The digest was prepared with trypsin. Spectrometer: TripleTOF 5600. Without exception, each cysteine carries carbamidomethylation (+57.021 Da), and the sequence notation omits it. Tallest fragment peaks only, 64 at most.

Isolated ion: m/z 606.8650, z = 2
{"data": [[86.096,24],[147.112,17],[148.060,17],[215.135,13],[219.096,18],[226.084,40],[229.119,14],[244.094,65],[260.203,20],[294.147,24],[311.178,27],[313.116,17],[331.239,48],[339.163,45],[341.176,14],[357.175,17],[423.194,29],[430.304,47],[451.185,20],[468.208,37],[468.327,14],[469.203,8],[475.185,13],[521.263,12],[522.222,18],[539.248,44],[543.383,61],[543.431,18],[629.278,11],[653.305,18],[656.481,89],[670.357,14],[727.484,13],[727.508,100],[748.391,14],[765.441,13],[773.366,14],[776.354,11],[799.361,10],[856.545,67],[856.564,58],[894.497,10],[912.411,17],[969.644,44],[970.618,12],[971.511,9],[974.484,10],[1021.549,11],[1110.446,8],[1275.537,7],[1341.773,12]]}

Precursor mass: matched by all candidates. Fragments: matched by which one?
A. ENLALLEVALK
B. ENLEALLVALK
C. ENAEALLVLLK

B, ENLEALLVALK. Tally of matched b and y ions: 7 for A, 10 for B and 3 for C.

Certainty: 0.99
Explained peaks: 727.508 [y7]; 656.481 [y6]; 856.545 [y8]; 244.094 [b2]; 543.383 [y5]; 331.239 [y3]; 430.304 [y4]; 339.163 [b3-H2O]; 969.644 [y9]; 539.248 [b5-H2O]; 226.084 [b2-H2O]; 468.208 [b4-H2O]; 86.096 [L/I immonium]; 653.305 [b6-NH3]; 147.112 [y1]; 357.175 [b3]